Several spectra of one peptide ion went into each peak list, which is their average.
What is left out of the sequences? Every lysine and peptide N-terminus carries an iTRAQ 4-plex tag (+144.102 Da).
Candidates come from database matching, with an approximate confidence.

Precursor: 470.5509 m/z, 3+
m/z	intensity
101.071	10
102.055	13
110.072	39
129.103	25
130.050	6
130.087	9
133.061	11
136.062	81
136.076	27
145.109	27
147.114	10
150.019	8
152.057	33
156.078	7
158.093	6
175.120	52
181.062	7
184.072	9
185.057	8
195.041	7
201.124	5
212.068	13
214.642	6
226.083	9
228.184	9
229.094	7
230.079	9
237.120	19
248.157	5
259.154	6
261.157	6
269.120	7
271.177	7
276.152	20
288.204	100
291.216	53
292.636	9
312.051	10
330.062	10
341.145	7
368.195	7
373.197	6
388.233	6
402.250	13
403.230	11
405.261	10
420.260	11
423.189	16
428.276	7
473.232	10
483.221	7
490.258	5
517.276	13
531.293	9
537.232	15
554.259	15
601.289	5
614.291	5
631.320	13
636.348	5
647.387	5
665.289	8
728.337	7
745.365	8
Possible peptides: {"MM[+15.9949]NQNNNDIR": 0.95}
Modifications: oxidation on M2
Formula: C51[13C]3H92N19[15N]O20S2
Share of listed intensity explained: 37%
Bonds covered: 9 of 9
Residues the ladder does not order: none
Interpreted peaks:
imm(Q) 101.071
cleaved tag 145.109
y1-NH3 158.093
y1 175.120
a1 248.157
y2-NH3 271.177
b1 276.152
y2 288.204
y3 403.230
b2 423.189
b3-CH4SO 473.232
y4 517.276
b3 537.232
b4-CH4SO 601.289
y5-NH3 614.291
y5 631.320
b4 665.289
y6-NH3 728.337
y6 745.365

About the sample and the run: The sample is from Plasmodium falciparum. Fragmentation | HCD.